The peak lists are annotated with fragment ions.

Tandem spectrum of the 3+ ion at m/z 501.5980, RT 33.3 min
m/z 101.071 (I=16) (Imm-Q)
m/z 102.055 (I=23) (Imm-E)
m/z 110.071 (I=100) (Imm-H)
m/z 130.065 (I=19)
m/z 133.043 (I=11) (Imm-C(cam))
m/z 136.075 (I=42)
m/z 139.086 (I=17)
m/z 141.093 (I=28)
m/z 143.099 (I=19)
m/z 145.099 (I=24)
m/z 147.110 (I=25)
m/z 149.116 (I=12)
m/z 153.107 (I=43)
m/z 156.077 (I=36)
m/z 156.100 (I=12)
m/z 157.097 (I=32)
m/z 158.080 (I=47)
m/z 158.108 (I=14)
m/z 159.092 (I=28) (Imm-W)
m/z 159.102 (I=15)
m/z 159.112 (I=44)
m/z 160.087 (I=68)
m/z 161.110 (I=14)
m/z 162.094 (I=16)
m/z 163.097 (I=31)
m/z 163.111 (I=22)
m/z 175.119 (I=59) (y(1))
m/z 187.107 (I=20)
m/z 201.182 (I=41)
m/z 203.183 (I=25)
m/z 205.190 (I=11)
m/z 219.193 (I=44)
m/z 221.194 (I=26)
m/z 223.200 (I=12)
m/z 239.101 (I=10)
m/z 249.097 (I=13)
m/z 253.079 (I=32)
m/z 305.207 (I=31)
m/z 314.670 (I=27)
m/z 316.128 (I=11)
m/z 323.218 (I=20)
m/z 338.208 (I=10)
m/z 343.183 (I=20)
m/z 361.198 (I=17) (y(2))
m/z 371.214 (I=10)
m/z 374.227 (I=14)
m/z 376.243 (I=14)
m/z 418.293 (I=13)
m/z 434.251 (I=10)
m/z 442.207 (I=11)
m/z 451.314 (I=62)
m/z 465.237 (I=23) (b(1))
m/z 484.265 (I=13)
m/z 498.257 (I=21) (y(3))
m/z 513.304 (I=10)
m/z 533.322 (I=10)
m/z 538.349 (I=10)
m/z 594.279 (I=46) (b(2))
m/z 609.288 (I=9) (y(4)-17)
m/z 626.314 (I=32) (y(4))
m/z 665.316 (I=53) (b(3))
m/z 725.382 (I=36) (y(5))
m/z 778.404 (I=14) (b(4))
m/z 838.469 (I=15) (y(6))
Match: [iTRAQ8plex]-C[Carbamidomethyl]EAIVQHWR [secure]
Mods: an iTRAQ 8-plex tag on the N-terminus and carbamidomethylation on C1
Molecular formula: C59[13C]7H103N20[15N]O17S
Calculated mass: 1501.7767 Da
Precursor error: -3.0 ppm
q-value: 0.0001
Observed mass: 1501.772 Da
Specificity: one end was not made by the enzyme

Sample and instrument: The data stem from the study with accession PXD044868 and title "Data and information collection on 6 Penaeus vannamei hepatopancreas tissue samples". Source species: Penaeus vannamei. Experimental condition: material: hepatopancreas; treatment: white spot syndrome virus infection; time: 12 h post infection. Protease used: trypsin. Mass spectrometer: Q Exactive HF.